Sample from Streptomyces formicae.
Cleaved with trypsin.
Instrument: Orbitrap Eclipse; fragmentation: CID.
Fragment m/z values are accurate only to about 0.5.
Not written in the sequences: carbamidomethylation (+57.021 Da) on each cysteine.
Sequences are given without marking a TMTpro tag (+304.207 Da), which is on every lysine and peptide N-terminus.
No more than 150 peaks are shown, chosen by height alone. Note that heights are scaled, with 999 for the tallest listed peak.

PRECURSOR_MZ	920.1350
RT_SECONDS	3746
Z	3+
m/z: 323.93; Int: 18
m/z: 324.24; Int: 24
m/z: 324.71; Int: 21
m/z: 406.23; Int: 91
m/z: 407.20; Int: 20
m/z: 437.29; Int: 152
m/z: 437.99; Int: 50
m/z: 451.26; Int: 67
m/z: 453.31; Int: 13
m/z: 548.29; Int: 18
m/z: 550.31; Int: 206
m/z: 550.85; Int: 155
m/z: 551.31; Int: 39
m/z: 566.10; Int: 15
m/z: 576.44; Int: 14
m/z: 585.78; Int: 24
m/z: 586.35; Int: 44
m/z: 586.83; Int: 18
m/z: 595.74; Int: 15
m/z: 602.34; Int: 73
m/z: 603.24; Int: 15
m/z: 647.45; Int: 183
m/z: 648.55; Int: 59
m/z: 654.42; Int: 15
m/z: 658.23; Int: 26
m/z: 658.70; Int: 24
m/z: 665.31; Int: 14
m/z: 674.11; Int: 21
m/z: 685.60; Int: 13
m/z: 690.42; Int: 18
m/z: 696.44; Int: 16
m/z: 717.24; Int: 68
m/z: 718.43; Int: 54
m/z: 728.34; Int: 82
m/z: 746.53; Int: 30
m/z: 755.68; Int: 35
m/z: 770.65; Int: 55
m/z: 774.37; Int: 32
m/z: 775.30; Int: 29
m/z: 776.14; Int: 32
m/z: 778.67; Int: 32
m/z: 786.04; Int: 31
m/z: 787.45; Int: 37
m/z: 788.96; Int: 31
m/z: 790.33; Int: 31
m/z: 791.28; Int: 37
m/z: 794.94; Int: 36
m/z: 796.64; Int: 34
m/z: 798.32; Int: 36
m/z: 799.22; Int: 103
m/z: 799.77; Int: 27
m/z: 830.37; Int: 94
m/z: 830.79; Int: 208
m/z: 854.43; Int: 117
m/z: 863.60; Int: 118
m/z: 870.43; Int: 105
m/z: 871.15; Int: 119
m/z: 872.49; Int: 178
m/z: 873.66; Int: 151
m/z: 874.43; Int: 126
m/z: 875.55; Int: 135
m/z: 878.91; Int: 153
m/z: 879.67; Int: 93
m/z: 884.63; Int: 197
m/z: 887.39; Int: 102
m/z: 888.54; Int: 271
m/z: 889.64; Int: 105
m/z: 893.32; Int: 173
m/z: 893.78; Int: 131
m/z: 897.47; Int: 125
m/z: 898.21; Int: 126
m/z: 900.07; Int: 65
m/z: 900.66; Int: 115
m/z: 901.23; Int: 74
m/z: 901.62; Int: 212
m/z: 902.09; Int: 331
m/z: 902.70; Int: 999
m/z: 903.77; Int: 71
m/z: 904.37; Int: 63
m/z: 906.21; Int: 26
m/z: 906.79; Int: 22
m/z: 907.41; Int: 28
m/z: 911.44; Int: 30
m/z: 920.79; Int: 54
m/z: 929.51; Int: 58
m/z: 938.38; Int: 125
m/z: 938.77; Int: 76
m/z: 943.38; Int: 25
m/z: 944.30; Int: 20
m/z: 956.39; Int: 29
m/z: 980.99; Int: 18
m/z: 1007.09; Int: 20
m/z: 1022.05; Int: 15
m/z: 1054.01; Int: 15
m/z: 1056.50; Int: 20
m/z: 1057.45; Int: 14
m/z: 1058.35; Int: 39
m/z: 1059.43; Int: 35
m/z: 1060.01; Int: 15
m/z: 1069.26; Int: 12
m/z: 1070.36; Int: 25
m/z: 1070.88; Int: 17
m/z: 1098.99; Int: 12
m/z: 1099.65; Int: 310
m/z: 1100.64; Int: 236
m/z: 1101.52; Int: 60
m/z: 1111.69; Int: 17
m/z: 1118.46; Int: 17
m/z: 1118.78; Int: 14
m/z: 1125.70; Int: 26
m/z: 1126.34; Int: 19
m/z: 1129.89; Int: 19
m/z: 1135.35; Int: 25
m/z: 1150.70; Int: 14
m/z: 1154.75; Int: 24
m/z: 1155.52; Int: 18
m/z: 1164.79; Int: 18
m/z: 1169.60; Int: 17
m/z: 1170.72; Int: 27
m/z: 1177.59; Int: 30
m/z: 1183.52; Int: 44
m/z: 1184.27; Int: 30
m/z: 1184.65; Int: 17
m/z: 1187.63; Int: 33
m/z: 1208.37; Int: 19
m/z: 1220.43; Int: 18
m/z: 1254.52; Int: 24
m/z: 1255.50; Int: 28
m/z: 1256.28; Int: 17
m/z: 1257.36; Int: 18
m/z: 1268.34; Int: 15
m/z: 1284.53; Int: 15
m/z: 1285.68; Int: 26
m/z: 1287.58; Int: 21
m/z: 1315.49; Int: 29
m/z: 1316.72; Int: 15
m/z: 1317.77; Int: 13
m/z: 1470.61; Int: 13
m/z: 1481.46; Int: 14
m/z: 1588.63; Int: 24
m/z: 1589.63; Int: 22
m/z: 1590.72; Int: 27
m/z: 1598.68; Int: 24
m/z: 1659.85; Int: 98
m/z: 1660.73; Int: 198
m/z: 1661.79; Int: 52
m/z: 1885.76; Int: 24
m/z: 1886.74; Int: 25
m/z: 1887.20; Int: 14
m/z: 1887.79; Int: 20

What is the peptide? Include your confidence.
- TPVDPAGDEESADAPEPEPVK [99%]

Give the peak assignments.
b1 406.23; b1 isotope 407.20; y5^2 437.29; y1 451.26; y2 550.31; b3 602.34; b3 isotope 603.24; y3 647.45; y3 isotope 648.55; b12-H2O^2 728.34; b13^2 794.94; b14^2 830.79; b15^2 878.91; b18^2 1056.50; y7 1099.65; y7 isotope 1100.64; b20^2 1154.75; y8 1170.72; y9 1285.68; b13 1588.63; b13 isotope 1589.63; b14 1659.85; b16 1885.76; b16 isotope 1886.74

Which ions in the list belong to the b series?
b1, b3, b13, b14, b15, b16, b18 and b20.